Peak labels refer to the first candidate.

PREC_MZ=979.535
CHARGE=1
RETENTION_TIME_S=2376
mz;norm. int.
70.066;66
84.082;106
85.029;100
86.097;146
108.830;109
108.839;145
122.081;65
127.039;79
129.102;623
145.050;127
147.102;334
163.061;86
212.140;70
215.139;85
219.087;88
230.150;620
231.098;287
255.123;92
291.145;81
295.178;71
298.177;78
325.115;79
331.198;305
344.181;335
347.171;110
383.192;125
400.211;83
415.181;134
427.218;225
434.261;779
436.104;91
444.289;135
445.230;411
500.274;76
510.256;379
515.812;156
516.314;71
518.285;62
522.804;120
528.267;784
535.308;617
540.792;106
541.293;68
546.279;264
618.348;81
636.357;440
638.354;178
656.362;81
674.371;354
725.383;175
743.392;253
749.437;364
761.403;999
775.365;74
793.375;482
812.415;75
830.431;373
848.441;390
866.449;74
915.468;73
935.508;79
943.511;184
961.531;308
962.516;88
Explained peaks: y4 (434.261); y5 (535.308); y6 (636.357); y7 (749.437); b2 (231.098); b3 (344.181); b4 (445.230); b5 (546.279); b6 (674.371); b7 (761.403); b8 (848.441); y5-NH3 (518.285); y6-H2O (618.348); b4-H2O (427.218); b5-H2O (528.267); b6-H2O (656.362); b7-H2O (743.392); b8-H2O (830.431); precursor-H2O (961.531); precursor-NH3 (962.516); int(TK-H2O) (212.140); int(LT) (215.139); int(TK) (230.150); int(TTK) (331.198); imm. K-NH3 (84.082); imm. L/I (86.097)
First choice: TELTTKSSL (confidence 99%)
Modifications: none; Formula: C41H74N10O17; Monoisotopic mass: 978.5233 Da; Explained intensity: 63%; Backbone bonds with an ion: 7 of 8

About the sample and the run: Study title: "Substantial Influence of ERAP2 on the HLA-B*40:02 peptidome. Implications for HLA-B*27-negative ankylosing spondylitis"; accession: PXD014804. The material is from Homo sapiens. Conditions of this sample: strain: HMy2.C1R transfected with HLA-B*40:02; material: B lymphoblastoid cells; extract: HLA class I-bound peptides (W6/32 immunoaffinity, acid elution). Measurement was carried out with no protease digestion. Instrument: Q Exactive (fragmentation by HCD).